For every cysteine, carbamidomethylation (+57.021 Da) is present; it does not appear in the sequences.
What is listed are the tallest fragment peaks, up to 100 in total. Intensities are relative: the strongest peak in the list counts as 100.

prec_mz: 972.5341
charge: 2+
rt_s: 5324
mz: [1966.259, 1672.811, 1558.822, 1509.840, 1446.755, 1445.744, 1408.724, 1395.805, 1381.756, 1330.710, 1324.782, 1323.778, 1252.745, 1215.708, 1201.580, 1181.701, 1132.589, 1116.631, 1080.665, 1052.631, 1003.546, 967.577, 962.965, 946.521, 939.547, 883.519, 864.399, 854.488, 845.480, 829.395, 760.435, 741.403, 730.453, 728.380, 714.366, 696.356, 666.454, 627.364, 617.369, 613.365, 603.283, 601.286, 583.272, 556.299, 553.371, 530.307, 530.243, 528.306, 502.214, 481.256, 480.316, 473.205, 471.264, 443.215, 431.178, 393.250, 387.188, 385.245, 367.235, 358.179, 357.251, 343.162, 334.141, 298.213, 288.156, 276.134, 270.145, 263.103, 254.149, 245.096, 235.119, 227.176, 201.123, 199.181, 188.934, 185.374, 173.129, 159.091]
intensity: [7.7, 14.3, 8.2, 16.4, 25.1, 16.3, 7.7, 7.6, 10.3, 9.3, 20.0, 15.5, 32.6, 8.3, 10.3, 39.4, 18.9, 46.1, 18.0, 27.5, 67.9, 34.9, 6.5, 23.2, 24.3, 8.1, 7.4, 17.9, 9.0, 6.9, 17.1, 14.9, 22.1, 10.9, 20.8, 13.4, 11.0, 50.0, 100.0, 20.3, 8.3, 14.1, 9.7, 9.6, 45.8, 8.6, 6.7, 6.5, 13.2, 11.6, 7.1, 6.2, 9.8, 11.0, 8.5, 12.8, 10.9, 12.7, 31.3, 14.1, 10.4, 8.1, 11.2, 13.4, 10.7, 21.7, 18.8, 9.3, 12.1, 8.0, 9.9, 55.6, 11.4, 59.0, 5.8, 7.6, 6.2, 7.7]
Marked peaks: 393.250 y3 +FVK; 530.307 y4 +H; 627.364 y5 +P; 741.403 y6 +N; 854.488 y7 +L; 967.577 y8 +L; 1080.665 y9 +I; 1181.701 y10 +T; 1252.745 y11 +A; 1323.778 y12 +A; 1509.840 y14 +DA; 288.156 b3 +SSI; 864.399 b9; 270.145 b3-H2O; 603.283 b6-H2O; 334.141 int(FDA); 481.256 int(PHFV); 1324.782 y12+i
Assignment: SSIFDAAATILLNPHFVK
Posterior probability: 0.99
PTMs: none
Mass error: +1.0 ppm
Share of listed intensity explained: 25%
Bonds covered: 12 of 17
Residues the ladder does not order: S1-I3, D5-A6, F16-K18
Another precursor seems to contribute: LIASIDDVLGTDIPM(ox)LLK, charge 2, m/z 972.04; its peaks: 227.176 b2; 298.213 b3; 385.245 b4; 617.369 y5; 728.380 b7; 730.453 y6; 845.480 y7; 946.521 y8; 1003.546 y9; 1116.631 y10; 1215.708 y11

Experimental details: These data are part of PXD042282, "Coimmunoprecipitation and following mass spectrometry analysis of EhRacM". The biological source of the sample is Entamoeba histolytica HM-1:IMSS. Proteolysis was carried out with trypsin. Data were collected on Orbitrap Fusion Lumos.